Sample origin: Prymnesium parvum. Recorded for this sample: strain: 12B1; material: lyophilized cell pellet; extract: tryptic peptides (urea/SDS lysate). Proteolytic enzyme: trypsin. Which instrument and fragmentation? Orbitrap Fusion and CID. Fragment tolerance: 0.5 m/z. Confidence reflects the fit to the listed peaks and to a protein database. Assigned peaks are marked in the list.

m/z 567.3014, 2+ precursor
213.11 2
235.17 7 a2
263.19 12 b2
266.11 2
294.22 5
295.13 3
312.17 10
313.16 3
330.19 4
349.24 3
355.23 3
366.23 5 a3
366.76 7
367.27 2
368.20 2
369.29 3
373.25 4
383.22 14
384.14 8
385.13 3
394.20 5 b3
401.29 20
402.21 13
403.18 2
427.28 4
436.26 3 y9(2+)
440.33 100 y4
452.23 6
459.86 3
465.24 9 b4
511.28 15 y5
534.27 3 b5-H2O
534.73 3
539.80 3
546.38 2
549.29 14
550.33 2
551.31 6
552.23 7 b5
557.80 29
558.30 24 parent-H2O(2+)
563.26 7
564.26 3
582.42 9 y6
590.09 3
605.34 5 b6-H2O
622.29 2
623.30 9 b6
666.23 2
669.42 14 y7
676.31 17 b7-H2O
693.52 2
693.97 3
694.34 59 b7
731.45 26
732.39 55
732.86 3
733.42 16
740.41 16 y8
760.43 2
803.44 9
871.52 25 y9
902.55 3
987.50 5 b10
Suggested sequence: VYMASAAPPVK (0.99)
Formula: C52H84N12O14S
Mass error: -6.0 ppm
Explained intensity: 52%
Bond coverage: 7 of 10
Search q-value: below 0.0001
Protein's organism: Prymnesium parvum
Measured neutral mass: 1132.588 Da